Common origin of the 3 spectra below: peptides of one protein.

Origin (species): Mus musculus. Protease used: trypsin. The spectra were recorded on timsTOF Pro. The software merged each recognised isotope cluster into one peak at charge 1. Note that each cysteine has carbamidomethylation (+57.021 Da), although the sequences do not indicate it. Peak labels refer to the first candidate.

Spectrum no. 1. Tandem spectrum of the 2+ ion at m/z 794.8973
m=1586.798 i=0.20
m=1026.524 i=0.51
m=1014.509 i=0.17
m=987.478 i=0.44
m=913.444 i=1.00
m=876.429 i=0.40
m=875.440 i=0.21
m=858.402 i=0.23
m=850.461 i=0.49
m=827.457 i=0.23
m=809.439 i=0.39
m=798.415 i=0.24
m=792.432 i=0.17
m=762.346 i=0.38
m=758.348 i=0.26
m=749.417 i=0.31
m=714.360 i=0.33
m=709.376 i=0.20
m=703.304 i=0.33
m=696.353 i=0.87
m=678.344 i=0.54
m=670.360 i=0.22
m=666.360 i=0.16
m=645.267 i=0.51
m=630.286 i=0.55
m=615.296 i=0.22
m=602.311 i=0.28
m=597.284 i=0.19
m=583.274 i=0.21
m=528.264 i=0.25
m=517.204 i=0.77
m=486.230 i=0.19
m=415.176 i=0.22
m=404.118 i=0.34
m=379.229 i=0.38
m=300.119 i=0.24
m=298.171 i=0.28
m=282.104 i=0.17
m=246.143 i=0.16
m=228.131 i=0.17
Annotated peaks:
246.143: y(2)
300.119: b(3)-18
415.176: b(4)
528.264: b(5)
597.284: b(6)-18
602.311: y(6)
615.296: b(6)
670.360: internal-PLSVLC
696.353: b(7)-18
714.360: b(7)
762.346: y(7)
809.439: b(8)-18
827.457: b(8)
858.402: y(8)-17
875.440: y(8)
987.478: b(9)
Putative peptide: DTTPLSVLCGADIQV, 99%

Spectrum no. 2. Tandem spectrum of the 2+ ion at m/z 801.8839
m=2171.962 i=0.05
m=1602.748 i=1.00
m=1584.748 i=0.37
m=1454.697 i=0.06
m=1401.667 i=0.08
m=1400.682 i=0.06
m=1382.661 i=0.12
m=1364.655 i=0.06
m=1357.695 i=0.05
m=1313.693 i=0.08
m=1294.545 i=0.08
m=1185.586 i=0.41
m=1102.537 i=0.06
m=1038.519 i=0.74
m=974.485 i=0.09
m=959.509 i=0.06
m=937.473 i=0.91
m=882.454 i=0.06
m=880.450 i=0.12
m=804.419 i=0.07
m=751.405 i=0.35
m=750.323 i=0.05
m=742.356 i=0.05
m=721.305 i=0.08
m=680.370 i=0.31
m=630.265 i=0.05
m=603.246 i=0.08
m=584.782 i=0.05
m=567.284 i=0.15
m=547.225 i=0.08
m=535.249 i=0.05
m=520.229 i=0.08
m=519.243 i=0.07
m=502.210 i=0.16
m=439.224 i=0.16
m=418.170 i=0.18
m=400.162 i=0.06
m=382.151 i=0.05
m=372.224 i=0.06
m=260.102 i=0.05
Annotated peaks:
260.102: b(3)
400.162: b(5)-18
418.170: b(5)
439.224: y(3)
547.225: b(6)-18
567.284: y(4)
584.782: y(10)-17(2+)
680.370: y(5)
751.405: y(6)
880.450: y(7)
937.473: y(8)
1038.519: y(9)
1185.586: y(10)
1382.661: y(13)-18
1400.682: y(13)
1454.697: y(14)-17
1602.748: precursor
Putative peptide: MAGGTFTGEALQYTR, 99%

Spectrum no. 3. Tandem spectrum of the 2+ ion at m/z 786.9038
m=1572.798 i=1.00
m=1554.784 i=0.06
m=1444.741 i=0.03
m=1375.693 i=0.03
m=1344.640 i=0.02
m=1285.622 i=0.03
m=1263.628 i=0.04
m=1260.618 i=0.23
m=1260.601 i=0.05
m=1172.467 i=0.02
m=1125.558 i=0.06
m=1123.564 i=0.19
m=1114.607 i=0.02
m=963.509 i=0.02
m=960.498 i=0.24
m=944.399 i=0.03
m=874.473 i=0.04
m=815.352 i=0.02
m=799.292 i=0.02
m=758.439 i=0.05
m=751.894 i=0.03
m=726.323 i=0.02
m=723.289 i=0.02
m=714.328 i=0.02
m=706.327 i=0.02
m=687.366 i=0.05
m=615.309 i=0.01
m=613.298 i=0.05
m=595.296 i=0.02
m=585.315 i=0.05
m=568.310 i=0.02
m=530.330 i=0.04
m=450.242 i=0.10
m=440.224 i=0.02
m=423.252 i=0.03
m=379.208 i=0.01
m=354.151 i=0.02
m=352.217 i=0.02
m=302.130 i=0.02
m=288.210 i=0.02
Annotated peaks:
379.208: internal-GALH
450.242: b(5)
530.330: y(4)
585.315: a(6)
595.296: b(6)-18
613.298: b(6)
687.366: y(11)(2+)
758.439: y(6)
815.352: b(8)
944.399: b(9)
960.498: y(8)
1123.564: y(9)
1260.618: y(10)
1285.622: b(12)
1444.741: y(12)
1572.798: precursor
Putative peptide: AGALHYSDEVEIIR, 99%

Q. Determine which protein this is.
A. Collagen alpha-1(VI) chain (Col6a1, Q04857).

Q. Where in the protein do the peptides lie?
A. AGALHYSDEVEIIR (87-100), MAGGTFTGEALQYTR (696-710), DTTPLSVLCGADIQV (736-750).

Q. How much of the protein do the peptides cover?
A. 44 of the 1025 residues, or 4%.